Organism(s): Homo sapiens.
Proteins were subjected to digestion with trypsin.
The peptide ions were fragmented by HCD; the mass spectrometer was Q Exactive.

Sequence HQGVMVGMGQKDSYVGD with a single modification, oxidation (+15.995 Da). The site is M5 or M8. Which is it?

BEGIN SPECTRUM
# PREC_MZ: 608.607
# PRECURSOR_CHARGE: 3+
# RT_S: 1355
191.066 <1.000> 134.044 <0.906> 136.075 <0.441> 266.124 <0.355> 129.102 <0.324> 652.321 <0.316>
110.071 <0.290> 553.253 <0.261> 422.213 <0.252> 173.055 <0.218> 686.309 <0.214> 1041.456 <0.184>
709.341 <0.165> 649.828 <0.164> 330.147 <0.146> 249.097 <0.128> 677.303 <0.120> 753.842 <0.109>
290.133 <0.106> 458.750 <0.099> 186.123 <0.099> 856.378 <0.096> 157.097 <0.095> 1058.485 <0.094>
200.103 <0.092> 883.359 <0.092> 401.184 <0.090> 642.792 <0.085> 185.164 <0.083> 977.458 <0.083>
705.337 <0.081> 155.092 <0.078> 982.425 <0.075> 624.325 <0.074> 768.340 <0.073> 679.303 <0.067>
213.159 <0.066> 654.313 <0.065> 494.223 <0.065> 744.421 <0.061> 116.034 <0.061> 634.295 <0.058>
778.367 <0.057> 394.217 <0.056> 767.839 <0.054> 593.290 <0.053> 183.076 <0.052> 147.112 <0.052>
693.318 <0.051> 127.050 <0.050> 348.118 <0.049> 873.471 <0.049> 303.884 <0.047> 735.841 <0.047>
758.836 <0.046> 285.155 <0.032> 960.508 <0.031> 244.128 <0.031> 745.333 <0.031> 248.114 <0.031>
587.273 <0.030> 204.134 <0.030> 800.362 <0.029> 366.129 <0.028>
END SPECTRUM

M8 bears the modification, and the peptide is HQGVMVGM[+15.9949]GQKDSYVGD. Ion evidence (b5 at 553.253, b6 at 652.321 and b7 at 709.341) fits M8, not M5.

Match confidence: very high
Identified fragments: 110.071 -> immonium H | 116.034 -> y1-H2O | 129.102 -> internal GV-CO | 134.044 -> y1 | 136.075 -> immonium Y | 157.097 -> internal GV | 173.055 -> y2-H2O | 191.066 -> y2 | 244.128 -> internal KD | 248.114 -> b2-H2O | 249.097 -> b2-NH3 | 266.124 -> b2 | 285.155 -> internal QGV | 290.133 -> y3 | 348.118 -> internal DSY-H2O | 366.129 -> internal DSY | 394.217 -> a4 | 422.213 -> b4 | 494.223 -> internal KDSY | 553.253 -> b5 | 587.273 -> prec-CH4SO(3+) | 624.325 -> a6 | 642.792 -> b12(2+) | 652.321 -> b6 | 677.303 -> b13-H2O(2+) | 686.309 -> b13(2+) | 709.341 -> b7 | 758.836 -> b14-H2O(2+) | 767.839 -> b14(2+) | 768.340 -> b14(2+)+i | 856.378 -> b8 | 977.458 -> b10-CH4SO | 1041.456 -> b10